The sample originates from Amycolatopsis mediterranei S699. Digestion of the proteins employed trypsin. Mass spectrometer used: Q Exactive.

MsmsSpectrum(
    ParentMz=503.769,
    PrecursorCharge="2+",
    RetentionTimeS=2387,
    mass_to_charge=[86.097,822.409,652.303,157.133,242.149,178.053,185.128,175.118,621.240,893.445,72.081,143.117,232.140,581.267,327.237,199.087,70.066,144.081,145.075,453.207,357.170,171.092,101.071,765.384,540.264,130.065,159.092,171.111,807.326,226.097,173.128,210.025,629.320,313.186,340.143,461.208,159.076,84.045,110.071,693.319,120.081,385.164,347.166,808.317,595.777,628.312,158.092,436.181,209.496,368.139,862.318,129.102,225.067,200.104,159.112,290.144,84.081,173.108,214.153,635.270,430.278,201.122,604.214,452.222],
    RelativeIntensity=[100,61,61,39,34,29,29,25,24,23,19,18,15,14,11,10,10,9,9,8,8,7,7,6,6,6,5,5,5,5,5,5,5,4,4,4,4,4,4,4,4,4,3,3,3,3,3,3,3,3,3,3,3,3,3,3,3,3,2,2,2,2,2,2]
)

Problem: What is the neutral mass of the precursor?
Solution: Computed: 1005.523 Da. Method: (m/z − 1.00728) × 2.

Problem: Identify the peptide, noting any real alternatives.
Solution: LAGIAQYDR, 99%

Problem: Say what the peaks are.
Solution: 175.118: y1 +R; 290.144: y2 +D; 453.207: y3 +Y; 581.267: y4 +Q; 652.303: y5 +A; 765.384: y6 +I; 822.409: y7 +G; 893.445: y8 +A; 185.128: b2 +LA; 242.149: b3 +G; 158.092: y1-NH3; 436.181: y3-NH3; 157.133: a2; 214.153: a3; 143.117: internal GI-CO; 171.111: internal GI; 200.104: internal AQ; 313.186: internal IAQ; 84.045: Imm-Q-NH3; 86.097: Imm-L/I; 101.071: Imm-Q